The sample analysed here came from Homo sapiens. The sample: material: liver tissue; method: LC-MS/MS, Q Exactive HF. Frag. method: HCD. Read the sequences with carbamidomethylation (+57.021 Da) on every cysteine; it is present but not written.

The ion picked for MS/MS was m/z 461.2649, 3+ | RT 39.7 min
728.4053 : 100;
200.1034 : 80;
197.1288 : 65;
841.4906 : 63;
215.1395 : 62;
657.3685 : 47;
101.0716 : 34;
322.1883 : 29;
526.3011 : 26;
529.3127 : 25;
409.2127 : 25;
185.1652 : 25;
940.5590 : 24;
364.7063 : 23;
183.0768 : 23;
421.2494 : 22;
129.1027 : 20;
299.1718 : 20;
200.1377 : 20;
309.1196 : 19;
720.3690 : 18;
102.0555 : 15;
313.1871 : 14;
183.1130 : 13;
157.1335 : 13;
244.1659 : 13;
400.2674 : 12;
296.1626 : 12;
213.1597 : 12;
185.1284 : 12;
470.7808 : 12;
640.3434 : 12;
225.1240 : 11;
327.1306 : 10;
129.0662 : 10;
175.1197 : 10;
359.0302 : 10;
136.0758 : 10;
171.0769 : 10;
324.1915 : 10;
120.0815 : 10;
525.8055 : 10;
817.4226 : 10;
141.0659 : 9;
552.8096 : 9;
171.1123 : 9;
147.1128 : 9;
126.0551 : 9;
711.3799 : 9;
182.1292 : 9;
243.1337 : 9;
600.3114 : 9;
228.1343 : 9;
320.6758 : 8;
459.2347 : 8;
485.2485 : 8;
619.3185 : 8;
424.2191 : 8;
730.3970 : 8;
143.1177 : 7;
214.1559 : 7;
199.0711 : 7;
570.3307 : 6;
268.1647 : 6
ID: ELAQVLAQERPK (confidence 0.99)
Modified residues: none
Elemental formula: C60H104N18O19
Precursor error: +0.3 ppm
Protein's organism: Homo sapiens
Neutral mass: 1380.773 Da
Residues whose order the peaks leave open: E1-L2, A3-Q4
Explained peaks: 101.0716 imm Q | 102.0555 a1 | 129.1027 y1-18 | 147.1128 y1 | 157.1335 internal LA-28 | 185.1284 internal LA | 185.1652 internal VL-28 | 200.1034 internal AQ | 200.1377 internal QV-28 | 213.1597 internal VL | 215.1395 a2 | 225.1240 b2-18 | 228.1343 internal QV | 243.1337 b2 | 244.1659 y2 | 296.1626 b3-18 | 299.1718 internal AQV | 313.1871 internal LAQ | 320.6758 y5-17^2 | 364.7063 y6^2 | 400.2674 y3 | 421.2494 y7^2 | 424.2191 b4-18 | 470.7808 y8^2 | 485.2485 internal AQER | 525.8055 y9-18^2 | 526.3011 y9-17^2 | 529.3127 y4 | 570.3307 y10^2 | 640.3434 y5-17 | 657.3685 y5 | 711.3799 y6-17 | 728.4053 y6 | 841.4906 y7 | 940.5590 y8